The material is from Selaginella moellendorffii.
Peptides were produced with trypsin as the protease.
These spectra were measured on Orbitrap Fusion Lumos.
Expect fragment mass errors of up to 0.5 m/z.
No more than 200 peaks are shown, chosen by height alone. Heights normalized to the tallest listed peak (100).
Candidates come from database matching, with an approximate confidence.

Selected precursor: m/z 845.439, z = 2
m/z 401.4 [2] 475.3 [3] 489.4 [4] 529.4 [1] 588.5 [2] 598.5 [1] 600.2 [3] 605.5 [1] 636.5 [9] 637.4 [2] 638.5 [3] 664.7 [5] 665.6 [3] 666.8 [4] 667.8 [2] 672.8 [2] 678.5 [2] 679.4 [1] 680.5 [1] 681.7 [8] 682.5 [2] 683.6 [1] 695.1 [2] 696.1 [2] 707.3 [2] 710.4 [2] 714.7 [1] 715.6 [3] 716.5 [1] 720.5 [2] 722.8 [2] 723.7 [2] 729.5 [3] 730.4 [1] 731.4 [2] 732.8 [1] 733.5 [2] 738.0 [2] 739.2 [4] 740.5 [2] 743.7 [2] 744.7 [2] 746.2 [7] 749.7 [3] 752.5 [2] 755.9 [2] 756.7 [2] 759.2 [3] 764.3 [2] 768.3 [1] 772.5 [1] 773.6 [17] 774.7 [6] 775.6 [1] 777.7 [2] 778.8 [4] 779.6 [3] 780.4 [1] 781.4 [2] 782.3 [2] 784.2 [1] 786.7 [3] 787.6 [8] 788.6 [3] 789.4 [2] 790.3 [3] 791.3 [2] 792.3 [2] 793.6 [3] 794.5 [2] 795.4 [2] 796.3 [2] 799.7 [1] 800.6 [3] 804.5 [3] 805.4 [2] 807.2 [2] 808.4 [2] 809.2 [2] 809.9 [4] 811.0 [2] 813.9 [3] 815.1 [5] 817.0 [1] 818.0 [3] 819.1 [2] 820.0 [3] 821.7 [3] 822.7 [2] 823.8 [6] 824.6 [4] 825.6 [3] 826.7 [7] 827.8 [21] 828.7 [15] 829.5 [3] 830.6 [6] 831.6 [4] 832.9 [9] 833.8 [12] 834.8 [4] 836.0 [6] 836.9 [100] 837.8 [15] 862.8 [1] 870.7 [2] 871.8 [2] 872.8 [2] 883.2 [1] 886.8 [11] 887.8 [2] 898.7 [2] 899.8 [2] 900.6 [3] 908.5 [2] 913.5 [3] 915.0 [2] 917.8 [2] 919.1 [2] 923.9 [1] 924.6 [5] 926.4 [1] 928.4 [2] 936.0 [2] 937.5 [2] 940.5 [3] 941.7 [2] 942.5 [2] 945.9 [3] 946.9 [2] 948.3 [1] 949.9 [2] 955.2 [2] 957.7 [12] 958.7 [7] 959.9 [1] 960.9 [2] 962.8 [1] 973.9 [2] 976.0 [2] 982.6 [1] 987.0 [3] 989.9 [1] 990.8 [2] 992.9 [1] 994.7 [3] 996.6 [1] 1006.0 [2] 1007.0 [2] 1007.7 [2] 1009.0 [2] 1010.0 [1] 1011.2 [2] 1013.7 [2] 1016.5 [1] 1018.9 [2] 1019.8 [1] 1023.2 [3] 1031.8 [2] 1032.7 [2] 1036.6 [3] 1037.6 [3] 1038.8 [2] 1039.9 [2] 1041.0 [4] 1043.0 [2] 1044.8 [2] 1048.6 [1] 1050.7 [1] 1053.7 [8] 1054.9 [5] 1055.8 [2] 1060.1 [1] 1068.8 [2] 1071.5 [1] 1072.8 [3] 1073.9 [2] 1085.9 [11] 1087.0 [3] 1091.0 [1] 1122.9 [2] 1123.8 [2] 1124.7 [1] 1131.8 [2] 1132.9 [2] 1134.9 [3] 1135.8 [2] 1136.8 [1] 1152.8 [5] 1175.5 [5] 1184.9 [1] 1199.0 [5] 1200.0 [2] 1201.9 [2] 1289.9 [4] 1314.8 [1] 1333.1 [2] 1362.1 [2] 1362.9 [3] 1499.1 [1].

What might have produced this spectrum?
QAEYLQALHFNSLR - 0.99

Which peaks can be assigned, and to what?
y4: 489.4
y5: 636.5
y6: 773.6
y7: 886.8
y8: 957.7
y9: 1085.9
b7: 804.5
b4-NH3: 475.3
b7-NH3: 787.6
b8-NH3: 900.6
b9-NH3: 1037.6
precursor-H2O^2: 836.9
y5 M+1: 637.4
y6 M+1: 774.7
b7-NH3 M+1: 788.6
y7 M+1: 887.8
y8 M+1: 958.7
b9-NH3 M+1: 1038.8
y9 M+1: 1087.0

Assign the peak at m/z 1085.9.
What appears at m/z 1085.9 is y9, namely the last 9 residues (QALHFNSLR), charge 1+.

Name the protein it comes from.
sulfate adenylyltransferase (SELMODRAFT_406755, D8R2U5), residues 158 to 171 (other genes whose proteins hold it: 1).